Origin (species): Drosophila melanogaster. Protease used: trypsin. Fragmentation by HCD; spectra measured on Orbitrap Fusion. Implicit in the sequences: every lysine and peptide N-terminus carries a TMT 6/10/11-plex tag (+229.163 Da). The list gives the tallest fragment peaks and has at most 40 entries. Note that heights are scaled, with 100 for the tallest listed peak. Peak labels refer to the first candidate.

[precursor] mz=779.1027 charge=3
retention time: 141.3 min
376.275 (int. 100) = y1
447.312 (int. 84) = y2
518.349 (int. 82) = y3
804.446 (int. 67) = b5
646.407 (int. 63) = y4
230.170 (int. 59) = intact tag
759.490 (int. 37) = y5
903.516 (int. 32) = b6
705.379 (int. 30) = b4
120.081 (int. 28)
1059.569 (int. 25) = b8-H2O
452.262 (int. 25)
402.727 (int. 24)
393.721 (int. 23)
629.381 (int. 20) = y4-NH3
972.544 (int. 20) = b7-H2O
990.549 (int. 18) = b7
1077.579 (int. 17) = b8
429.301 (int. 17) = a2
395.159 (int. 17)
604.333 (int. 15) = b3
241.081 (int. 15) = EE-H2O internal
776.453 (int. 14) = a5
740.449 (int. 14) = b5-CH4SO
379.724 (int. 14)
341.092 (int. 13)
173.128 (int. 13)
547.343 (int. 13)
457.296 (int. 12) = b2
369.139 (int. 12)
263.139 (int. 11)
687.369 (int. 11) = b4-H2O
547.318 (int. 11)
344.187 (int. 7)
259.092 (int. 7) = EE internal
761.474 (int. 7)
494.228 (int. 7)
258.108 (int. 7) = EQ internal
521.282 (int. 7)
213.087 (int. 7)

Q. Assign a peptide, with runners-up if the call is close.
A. NIM[Oxidation]TVVSSIEEQLQAAK
Reliability: 0.99
Not ruled out: -